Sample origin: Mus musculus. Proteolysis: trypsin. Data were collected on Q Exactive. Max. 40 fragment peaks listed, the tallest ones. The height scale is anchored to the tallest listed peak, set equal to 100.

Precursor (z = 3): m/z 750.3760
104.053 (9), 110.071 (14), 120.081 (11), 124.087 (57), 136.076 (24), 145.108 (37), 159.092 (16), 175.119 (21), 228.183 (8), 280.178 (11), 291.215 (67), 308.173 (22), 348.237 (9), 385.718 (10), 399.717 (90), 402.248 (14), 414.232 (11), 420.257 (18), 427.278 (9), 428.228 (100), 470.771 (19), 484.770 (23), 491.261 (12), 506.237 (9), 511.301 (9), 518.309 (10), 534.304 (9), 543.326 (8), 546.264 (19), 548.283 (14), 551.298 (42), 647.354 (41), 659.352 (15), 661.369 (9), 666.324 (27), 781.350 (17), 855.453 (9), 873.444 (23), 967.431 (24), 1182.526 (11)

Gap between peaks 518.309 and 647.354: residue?
The difference is 129.045, which corresponds to glutamate (E), residue mass 129.043.

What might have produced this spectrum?
  [iTRAQ4plex]-YPIEHGIITNWDDMEK[iTRAQ4plex]: firm

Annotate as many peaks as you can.
- 104.053: immonium M
- 110.071: immonium H
- 136.076: immonium Y
- 145.108: tag ion
- 159.092: immonium W
- 280.178: a_1
- 291.215: y_1
- 308.173: b_1
- 402.248: y_2-H2O
- 420.257: y_2
- 518.309: b_3
- 534.304: b_8++
- 551.298: y_3
- 647.354: b_4
- 666.324: y_4
- 781.350: y_5
- 967.431: y_6
- 1182.526: y_8